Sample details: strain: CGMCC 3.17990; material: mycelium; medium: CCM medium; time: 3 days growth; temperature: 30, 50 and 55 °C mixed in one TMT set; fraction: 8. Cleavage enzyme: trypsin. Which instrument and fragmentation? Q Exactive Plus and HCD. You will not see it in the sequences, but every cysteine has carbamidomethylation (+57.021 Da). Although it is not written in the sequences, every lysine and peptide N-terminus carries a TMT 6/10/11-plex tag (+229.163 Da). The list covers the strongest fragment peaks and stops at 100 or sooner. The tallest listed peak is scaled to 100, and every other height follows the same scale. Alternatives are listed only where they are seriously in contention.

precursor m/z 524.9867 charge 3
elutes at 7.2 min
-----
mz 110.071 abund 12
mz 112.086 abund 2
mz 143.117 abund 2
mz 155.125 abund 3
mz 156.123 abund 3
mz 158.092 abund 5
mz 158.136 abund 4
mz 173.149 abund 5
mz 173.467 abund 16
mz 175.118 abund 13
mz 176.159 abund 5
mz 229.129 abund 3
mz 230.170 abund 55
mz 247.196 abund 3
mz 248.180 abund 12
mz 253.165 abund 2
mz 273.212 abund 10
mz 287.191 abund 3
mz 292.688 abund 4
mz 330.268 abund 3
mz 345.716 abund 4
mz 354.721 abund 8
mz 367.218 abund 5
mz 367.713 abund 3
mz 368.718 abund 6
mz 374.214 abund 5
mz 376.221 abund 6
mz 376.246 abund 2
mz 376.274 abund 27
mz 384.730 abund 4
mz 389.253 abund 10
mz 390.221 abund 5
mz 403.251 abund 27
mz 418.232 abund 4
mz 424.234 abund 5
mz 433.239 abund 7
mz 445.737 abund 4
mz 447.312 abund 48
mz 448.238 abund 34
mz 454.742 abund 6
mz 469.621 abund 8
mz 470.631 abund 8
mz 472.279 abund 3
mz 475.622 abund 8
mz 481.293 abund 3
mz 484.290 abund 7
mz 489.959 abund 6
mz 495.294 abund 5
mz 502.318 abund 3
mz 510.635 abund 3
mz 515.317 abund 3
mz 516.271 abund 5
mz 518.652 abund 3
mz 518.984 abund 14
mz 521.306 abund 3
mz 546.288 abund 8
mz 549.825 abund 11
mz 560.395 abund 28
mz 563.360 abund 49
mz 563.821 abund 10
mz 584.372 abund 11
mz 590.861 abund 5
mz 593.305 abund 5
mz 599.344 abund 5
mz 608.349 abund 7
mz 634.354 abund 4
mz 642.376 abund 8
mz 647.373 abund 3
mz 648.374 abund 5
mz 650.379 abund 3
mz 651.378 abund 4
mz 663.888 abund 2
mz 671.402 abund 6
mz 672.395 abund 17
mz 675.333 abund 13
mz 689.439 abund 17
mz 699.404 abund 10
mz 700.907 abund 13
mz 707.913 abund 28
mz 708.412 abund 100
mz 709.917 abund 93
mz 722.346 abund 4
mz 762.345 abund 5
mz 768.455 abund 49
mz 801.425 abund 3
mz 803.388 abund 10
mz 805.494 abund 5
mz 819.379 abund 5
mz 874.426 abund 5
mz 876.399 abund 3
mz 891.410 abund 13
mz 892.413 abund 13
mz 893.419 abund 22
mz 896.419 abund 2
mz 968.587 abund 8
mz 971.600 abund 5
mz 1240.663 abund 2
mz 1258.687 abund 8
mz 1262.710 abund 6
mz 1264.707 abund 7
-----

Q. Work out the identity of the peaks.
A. y1 376.274 | y2 447.312 | y3 584.372 | y3^2 292.688 | y4 671.402 | y5 768.455 | y5^2 384.730 | y6^2 563.360 | b1 448.238 | b2 805.494 | b2^2 403.251 | b4^2 495.294 | b5^2 563.821 | b6^2 599.344 | y5-NH3^2 376.221 | precursor-H2O^3 518.984 | immonium H 110.071 | whole tag 230.170

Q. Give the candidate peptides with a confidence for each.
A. W[+31.9898]KPSHAK
ID confidence: high, 90%

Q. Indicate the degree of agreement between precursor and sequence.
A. Since the calculated m/z is 524.9870, the error works out to -0.6 ppm.

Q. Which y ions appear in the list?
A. y1, y2, y3, y4, y5 and y6.

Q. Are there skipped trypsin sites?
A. No missed cleavages.